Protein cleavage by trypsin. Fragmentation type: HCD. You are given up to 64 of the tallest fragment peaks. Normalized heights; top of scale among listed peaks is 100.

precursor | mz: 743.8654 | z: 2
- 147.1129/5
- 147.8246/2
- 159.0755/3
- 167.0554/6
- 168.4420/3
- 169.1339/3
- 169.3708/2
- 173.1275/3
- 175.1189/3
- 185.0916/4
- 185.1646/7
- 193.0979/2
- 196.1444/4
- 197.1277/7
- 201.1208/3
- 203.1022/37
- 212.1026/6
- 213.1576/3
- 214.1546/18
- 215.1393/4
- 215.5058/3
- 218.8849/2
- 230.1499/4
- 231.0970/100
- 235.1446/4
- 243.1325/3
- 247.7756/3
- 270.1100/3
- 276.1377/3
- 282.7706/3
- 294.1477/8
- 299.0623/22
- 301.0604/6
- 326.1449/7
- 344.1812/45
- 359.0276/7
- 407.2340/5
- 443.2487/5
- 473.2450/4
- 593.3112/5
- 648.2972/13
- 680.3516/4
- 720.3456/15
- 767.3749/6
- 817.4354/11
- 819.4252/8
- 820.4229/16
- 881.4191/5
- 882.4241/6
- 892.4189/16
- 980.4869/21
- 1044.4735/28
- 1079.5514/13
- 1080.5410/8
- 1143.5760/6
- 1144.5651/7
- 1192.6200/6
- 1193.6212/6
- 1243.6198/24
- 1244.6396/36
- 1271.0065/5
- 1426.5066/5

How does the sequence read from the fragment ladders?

From precursor m/z 743.8654 and charge 2+, the neutral mass comes to 1485.716 Da.

y fragments, read from the C-terminus, starting with one water and one proton (19.018):
y1 147.1129: +128.0951 = K
y2 294.1477: +147.0348 = M(+15.99)
y3 407.2340: +113.0863 = L/I
y4 593.3112: +186.0772 = W
y6 767.3749: +174.0637 = possibly S + S
y7 881.4191: +114.0442 = N
y8 1044.4735: +163.0544 = Y
Taking the last y ion from MH+ leaves 442.25 = an unassigned stretch

Beginning at a proton (1.007), read the b ions from the N-terminus:
b2 231.0970: +230.0897 = a mass that would fit E + T, or M + V
b3 344.1812: +113.0842 = L/I
b4 443.2487: +99.0675 = V

From these steps alone: {230.0897}LVYN{174.0637}WLM(+15.99)K. Read L as L or I.

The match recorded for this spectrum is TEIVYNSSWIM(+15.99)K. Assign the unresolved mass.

230.0897: TE, 230.090 by calculation
174.0637: SS, 174.064 by calculation
The peptide's calculated mass is 1485.717 Da.

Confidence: high, 99%
What each peak is:
ion	m/z
b2	231.0970
b3	344.1812
a2	203.1022
y8	1044.4735
y8-CH4SO	980.4869
y9-CH4SO	1079.5514
y2	294.1477
internal IV-CO	185.1646
y7 13C	882.4241
y6	767.3749
y3	407.2340
y7	881.4191
b4	443.2487
y4	593.3112
y1	147.1129
internal EI-CO	215.1393
y2-CH4SO	230.1499
internal IV	213.1576
internal EI	243.1325
y2-H2O	276.1377